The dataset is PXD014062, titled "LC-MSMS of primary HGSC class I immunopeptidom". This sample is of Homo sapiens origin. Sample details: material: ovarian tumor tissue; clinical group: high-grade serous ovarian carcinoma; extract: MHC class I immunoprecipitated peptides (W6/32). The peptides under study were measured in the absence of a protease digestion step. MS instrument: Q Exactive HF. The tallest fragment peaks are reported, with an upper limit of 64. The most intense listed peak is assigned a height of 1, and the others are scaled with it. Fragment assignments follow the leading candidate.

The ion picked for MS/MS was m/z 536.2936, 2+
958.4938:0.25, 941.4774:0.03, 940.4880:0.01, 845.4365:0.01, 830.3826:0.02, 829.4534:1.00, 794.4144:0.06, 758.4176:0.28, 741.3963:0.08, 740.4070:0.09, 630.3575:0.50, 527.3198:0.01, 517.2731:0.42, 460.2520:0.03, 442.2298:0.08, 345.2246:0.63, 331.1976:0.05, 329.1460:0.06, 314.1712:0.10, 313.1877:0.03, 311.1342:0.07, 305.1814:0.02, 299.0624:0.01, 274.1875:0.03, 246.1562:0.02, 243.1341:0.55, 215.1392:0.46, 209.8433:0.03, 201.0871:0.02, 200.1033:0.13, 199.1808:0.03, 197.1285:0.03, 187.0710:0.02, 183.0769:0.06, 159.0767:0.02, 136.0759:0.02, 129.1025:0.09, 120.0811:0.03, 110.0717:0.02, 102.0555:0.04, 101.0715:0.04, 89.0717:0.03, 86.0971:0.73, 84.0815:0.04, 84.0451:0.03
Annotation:
- 246.1562: y2
- 345.2246: y3
- 460.2520: y4
- 517.2731: y5
- 630.3575: y6
- 758.4176: y7
- 829.4534: y8
- 958.4938: y9
- 243.1341: b2
- 314.1712: b3
- 442.2298: b4
- 740.4070: y7-H2O
- 741.3963: y7-NH3
- 940.4880: y9-H2O
- 941.4774: y9-NH3
- 215.1392: a2
- 183.0769: int(EA-H2O)
- 200.1033: int(AQ)
- 201.0871: int(EA)
- 311.1342: int(EAQ-H2O)
- 313.1877: int(AQL)
- 329.1460: int(EAQ)
- 84.0451: imm(E-H2O)
- 86.0971: imm(L/I)
- 101.0715: imm(Q)
- 102.0555: imm(E)
Interpretation: IEAQLGDVRA
Posterior probability: 0.99
Alternatives: none found
Modifications: none; Mass error: +0.6 ppm; Explained intensity: 91%; Backbone bonds with an ion: 8 of 9; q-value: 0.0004; Protein match: Keratin, type I cytoskeletal 19 (KRT19, P08727); Residues: 345-354; Observed mass: 1070.573 Da